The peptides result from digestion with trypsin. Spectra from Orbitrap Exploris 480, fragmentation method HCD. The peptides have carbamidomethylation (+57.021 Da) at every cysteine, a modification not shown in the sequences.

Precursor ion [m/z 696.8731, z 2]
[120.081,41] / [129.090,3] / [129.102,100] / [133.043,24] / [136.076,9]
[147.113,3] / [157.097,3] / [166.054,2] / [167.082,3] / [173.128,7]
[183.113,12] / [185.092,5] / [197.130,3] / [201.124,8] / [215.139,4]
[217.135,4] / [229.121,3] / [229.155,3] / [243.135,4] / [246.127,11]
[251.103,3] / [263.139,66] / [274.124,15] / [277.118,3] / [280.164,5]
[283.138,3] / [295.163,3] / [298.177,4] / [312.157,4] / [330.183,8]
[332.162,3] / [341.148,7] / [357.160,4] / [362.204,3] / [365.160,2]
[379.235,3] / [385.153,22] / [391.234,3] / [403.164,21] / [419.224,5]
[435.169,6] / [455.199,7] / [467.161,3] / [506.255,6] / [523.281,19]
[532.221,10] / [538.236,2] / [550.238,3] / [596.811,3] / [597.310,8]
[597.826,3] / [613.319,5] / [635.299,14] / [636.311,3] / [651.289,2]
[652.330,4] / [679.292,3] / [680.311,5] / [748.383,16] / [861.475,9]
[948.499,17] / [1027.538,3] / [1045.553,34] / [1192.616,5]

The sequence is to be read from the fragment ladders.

In neutral form, the 2+ precursor at m/z 696.8731 has a mass of 1391.732 Da.

The y series is read from the C-terminus and starts from water plus a proton (19.018):
y1 147.113: +128.095 = K
y(n) 362.204: +215.091 = a gap that fits N + T, or Q + S (order open)
y(n) 419.224: +57.020 = G
y(n) 506.255: +87.031 = S
y(n) 635.299: +129.044 = E
y(n) 748.383: +113.084 = L/I
y(n) 861.475: +113.092 = L/I
y(n) 948.499: +87.024 = S
y(n) 1045.553: +97.054 = P
y(n) 1192.616: +147.063 = F
MH+ exceeds the last y ion by 200.12, corresponding to a gap that fits L/I + S, or T + V (order open)

These singly charged ions give only part of the sequence: [200.12 Da]FPSLLESG[215.091 Da]K. I and L are not distinguished.

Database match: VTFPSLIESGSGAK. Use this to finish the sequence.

- VT: calculated 200.116, observed 200.12
- SGA: calculated 215.091, observed 215.091
Its calculated mass is 1391.730 Da, and the precursor gives 1391.732.

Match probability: 99%
Matched peaks: 129.102 y1-H2O | 120.081 imm(F) | 1045.553 y11 | 523.281 y11 2+ | 948.499 y10 | 748.383 y8 | 635.299 y7 | 183.113 b2-H2O | 861.475 y9 | 201.124 b2 | 330.183 b3-H2O | 173.128 a2 | 506.255 y6 | 280.164 internal-PSL-H2O | 419.224 y5 | 1192.616 y12 | 298.177 internal-PSL | 596.811 y12 2+ | 362.204 y4 | 1027.538 y11-H2O | 147.113 y1 | 332.162 internal-FPS